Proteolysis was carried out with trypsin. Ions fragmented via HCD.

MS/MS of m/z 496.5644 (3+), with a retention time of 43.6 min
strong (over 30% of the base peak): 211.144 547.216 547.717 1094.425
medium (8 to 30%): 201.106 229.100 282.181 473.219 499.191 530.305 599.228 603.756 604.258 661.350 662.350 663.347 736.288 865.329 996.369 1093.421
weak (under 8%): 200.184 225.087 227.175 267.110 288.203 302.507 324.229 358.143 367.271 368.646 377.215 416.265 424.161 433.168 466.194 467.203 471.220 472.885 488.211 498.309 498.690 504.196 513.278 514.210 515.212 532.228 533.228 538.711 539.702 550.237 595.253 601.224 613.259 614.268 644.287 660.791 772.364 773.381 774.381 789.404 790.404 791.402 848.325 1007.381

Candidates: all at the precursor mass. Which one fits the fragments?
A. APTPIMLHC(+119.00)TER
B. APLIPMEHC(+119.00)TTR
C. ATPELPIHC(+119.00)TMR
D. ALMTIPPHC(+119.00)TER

Answer: B
Series b and y, matched ions: 0 for A, 12 for B, 0 for C and 1 for D.

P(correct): 90%
Assignments: y3 +TTR at 377.215 | y4 +C(+119.00) at 599.228 | y5 +H at 736.288 | y5^2+ at 368.646 | y6 +E at 865.329 | y6^2+ at 433.168 | y7 +M at 996.369 | y7^2+ at 498.690 | y8 +P at 1093.421 | y8^2+ at 547.216 | y9^2+ +I at 603.756 | y11^3+ +PL at 472.885 | b3 +APL at 282.181 | y6-H2O^2+ at 424.161 | int PLI at 324.229 | int PME at 358.143 | y7^2+ isotope at 499.191 | y8^2+ isotope at 547.717 | y8 isotope at 1094.425